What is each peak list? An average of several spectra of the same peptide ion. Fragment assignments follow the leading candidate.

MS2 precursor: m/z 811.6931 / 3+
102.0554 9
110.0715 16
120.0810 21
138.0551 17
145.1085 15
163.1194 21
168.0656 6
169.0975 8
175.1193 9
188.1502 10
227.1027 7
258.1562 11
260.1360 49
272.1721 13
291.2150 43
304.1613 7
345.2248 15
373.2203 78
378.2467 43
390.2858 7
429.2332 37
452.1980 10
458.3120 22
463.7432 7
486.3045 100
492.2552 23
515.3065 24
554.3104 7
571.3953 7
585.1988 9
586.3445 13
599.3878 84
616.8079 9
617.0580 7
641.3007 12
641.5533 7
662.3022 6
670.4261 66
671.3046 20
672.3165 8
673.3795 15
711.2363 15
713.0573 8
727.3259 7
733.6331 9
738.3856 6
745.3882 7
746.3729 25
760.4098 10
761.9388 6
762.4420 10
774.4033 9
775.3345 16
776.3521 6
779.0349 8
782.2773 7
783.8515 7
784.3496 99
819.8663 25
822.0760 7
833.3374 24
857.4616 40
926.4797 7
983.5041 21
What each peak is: y1 (291.2150); y2 (378.2467); y3 (515.3065); y3^2+ (258.1562); y4 (586.3445); y5 (673.3795); y6 (760.4098); y7 (857.4616); y7^2+ (429.2332); b1 (260.1360); b2 (373.2203); b3 (486.3045); b4 (599.3878); b5 (670.4261); y8-H3PO4 (926.4797); y8-H3PO4^2+ (463.7432); y9-H3PO4 (983.5041); y9-H3PO4^2+ (492.2552); y14-H3PO4^2+ (833.3374); a2 (345.2248); a3 (458.3120); a4 (571.3953); parent-H3PO4^3+ (779.0349); internal AP (169.0975); internal PE (227.1027); E immonium (102.0554); H immonium (110.0715); cleaved tag (145.1085)
Interpretation: [iTRAQ4plex]-DIILAPES[Phospho]C[Carbamidomethyl]EGS[Phospho]PSSAHSK[iTRAQ4plex]
How sure: 0.99
Modifications: an iTRAQ 4-plex tag on the N-terminus, phosphorylation on S8, carbamidomethylation on C9, phosphorylation on S12 and an iTRAQ 4-plex tag on K19; Theoretical neutral mass: 2432.0576 Da; Backbone bonds with an ion: 12 of 18; Species: Mus musculus; Order not shown by the fragments: P6-S12

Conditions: Sample: Mus musculus. Frag. method: HCD.